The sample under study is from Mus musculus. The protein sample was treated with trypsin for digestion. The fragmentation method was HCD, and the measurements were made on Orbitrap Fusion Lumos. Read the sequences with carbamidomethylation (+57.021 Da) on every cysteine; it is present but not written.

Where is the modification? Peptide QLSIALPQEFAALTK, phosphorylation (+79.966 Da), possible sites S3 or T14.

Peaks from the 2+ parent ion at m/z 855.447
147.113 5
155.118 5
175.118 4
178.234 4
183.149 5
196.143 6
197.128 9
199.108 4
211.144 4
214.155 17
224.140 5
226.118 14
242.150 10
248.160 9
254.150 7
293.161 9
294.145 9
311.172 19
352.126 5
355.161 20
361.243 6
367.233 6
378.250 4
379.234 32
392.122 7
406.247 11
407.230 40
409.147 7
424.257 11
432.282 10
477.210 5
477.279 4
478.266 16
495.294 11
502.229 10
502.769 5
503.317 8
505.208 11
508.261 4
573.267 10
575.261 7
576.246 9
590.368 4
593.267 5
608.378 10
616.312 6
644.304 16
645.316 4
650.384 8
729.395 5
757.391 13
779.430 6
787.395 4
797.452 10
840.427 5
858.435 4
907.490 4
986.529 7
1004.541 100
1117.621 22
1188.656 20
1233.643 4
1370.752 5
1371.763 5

y9 at 1004.541, y10 at 1117.621 and y11 at 1188.656: consistent with S3, not with T14. Modification site S3, peptide QLS[+79.9663]IALPQEFAALTK.

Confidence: 0.99
Ions assigned:
* 147.11 = y1
* 183.15 = LP-CO internal
* 211.14 = LP internal
* 214.16 = a2
* 224.14 = b2-H2O
* 226.12 = PQ internal
* 242.15 = b2
* 248.16 = y2
* 311.17 = b3-H3PO4
* 352.13 = S[+79.9663]IA internal
* 355.16 = PQE internal
* 361.24 = y3
* 392.12 = b3-NH3
* 409.15 = b3
* 424.26 = b4-H3PO4
* 432.28 = y4
* 495.29 = b5-H3PO4
* 502.23 = PQEF internal
* 502.77 = y9²⁺
* 503.32 = y5
* 505.21 = b4-NH3
* 573.27 = PQEFA internal
* 575.26 = b5-H2O
* 576.25 = b5-NH3
* 593.27 = b5
* 608.38 = b6-H3PO4
* 644.30 = PQEFAA internal
* 650.38 = y6
* 779.43 = y7
* 907.49 = y8
* 986.53 = y9-H2O
* 1004.54 = y9
* 1117.62 = y10
* 1188.66 = y11
* 1370.75 = y13-H3PO4
* 1371.76 = y13-H3PO4 13C